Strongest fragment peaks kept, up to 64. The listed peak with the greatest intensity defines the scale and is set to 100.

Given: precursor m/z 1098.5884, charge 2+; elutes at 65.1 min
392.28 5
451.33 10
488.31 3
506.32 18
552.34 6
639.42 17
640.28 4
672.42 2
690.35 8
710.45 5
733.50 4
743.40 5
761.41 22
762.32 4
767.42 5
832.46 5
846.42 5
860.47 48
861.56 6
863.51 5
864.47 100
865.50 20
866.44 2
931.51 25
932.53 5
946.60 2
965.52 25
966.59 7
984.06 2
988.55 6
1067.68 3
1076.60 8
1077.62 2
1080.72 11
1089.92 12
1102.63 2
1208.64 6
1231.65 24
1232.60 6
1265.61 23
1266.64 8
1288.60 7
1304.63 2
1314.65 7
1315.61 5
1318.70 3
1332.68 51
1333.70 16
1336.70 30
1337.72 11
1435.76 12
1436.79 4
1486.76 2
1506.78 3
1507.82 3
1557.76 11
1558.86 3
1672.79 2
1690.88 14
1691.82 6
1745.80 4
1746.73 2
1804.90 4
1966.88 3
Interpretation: [TMTpro]-SNPSAVAGNETPGASTK[TMTpro]
Confidence: confident
PTMs: a TMTpro tag on the N-terminus and a TMTpro tag on K17
Chemical formula: C80[13C]14H156N22[15N]4O33
Precursor error: -2.6 ppm
Intensity explained: 91%
Cleavages seen: 15 of 16
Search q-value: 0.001
From protein: Tight junction protein 2 (TJP2, Q9UDY2)
Protein positions: 1017-1033
Protein's organism: Homo sapiens
Observed mass: 2195.162 Da
Residues whose order the peaks leave open: P3-S4
Fragment assignments: 392.28 [b(1)] | 451.33 [y(1)] | 488.31 [b(2)-18] | 506.32 [b(2)] | 552.34 [y(2)] | 639.42 [y(3)] | 640.28 [y(3) M+1] | 672.42 [b(4)-18] | 690.35 [b(4)] | 710.45 [y(4)] | 733.50 [a(5)] | 743.40 [b(5)-18] | 761.41 [b(5)] | 762.32 [b(5) M+1] | 767.42 [y(5)] | 832.46 [a(6)] | 860.47 [b(6)] | 861.56 [b(6) M+1] | 864.47 [y(6)] | 865.50 [y(6) M+1] | 931.51 [b(7)] | 932.53 [b(7) M+1] | 965.52 [y(7)] | 966.59 [y(7) M+1] | 988.55 [b(8)] | 1076.60 [y(8)-18] | 1102.63 [b(9)] | 1208.64 [y(9)] | 1231.65 [b(10)] | 1232.60 [b(10) M+1] | 1265.61 [y(10)] | 1266.64 [y(10) M+1] | 1304.63 [a(11)] | 1314.65 [b(11)-18] | 1318.70 [y(11)-18] | 1332.68 [b(11)] | 1333.70 [b(11) M+1] | 1336.70 [y(11)] | 1337.72 [y(11) M+1] | 1435.76 [y(12)] | 1436.79 [y(12) M+1] | 1486.76 [b(13)] | 1506.78 [y(13)] | 1507.82 [y(13) M+1] | 1557.76 [b(14)] | 1558.86 [b(14) M+1] | 1672.79 [y(15)-18] | 1690.88 [y(15)] | 1691.82 [y(15) M+1] | 1745.80 [b(16)] | 1746.73 [b(16) M+1] | 1804.90 [y(16)]

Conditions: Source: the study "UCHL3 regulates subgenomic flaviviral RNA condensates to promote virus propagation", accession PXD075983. The sample originates from Homo sapiens. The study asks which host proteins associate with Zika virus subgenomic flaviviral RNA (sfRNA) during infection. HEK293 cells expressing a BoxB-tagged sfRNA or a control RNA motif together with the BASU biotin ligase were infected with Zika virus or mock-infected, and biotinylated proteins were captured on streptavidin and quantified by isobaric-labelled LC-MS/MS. Conditions of this sample: strain: HEK293; material: streptavidin pulldown of cell lysate; extract: biotinylated proteins (BASU proximity labelling, streptavidin enrichment); mixed conditions: ZIKV sfRNA-BoxB or control RNA motif, Zika virus or mock infection. Enzyme used for proteolysis: trypsin. MS2 spectra: CID, acquired on Q Exactive HF. Fragments were measured at unit resolution, so match them within 0.5 m/z.